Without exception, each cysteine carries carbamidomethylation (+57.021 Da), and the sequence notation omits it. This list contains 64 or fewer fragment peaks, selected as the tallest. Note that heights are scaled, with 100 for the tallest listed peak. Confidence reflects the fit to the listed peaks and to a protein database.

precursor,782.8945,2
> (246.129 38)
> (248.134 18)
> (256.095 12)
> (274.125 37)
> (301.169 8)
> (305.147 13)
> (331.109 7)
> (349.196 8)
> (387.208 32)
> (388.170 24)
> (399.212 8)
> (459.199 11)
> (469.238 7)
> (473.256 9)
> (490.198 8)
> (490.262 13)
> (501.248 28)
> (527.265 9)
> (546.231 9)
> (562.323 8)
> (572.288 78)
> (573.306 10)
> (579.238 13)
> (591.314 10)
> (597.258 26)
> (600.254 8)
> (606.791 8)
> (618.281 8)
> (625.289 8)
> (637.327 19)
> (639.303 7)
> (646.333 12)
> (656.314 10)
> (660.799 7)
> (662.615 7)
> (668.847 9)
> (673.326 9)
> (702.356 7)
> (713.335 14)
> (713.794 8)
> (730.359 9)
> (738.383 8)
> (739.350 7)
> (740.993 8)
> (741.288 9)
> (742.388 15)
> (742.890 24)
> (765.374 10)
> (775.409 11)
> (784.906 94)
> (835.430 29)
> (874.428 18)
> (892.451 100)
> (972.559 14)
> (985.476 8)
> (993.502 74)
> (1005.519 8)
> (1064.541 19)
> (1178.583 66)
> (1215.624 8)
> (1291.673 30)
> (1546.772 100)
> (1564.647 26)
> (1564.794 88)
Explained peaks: y(4) = 490.262, y(5) = 591.314, y(6) = 738.383, y(7) = 835.430, y(8) = 892.451, y(9) = 993.502, y(10) = 1064.541, y(11) = 1178.583, y(12) = 1291.673, y(12)++ = 646.333, b(2) = 274.125, b(3) = 387.208, b(4) = 501.248, b(5) = 572.288, b(6) = 673.326, b(7) = 730.359, y(5)-H2O = 573.306, y(8)-H2O = 874.428, y(12)-H2O++ = 637.327, b(6)-NH3 = 656.314, b(7)-NH3 = 713.335, a(2) = 246.129, a(4) = 473.256
Proposed peptide: CIINATGPFTDSIR
Confidence: very high, 99%
Molecular formula: C67H109N19O22S | Mass error: +1.9 ppm | Bonds covered: 9 of 13 | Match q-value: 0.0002 | Measured neutral mass: 1563.774 Da | Order taken from the database: C1-I2, D11-R14

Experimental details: enzyme=trypsin. Acquired on timsTOF Pro.